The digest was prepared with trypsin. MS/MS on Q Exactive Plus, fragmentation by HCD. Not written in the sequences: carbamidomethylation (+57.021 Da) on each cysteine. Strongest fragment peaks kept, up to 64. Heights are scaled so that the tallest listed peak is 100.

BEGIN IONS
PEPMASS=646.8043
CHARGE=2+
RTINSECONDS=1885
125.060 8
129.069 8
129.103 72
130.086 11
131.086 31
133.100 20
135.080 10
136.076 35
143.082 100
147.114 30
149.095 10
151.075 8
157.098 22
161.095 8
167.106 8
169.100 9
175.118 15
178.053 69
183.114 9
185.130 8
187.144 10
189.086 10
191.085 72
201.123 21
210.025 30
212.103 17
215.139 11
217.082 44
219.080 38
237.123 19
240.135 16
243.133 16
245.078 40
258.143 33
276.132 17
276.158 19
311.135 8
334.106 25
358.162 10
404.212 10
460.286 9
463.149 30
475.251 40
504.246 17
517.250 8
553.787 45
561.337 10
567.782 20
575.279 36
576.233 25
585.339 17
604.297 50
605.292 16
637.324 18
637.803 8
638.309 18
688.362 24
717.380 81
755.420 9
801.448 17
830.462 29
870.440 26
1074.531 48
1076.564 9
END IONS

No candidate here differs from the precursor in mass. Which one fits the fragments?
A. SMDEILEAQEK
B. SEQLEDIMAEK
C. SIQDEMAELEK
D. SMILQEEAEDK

SMDEILEAQEK, option A.

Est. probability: 99%
Peak annotations: 129.103 [y1-H2O], 130.086 [y1-NH3], 147.114 [y1], 191.085 [a2], 219.080 [b2], 258.143 [y2-H2O], 276.158 [y2], 334.106 [b3], 358.162 [internal DEI], 404.212 [y3], 463.149 [b4], 475.251 [y4], 576.233 [b5], 604.297 [y5], 637.803 [precursor-H2O++], 717.380 [y6], 830.462 [y7], 1074.531 [y9]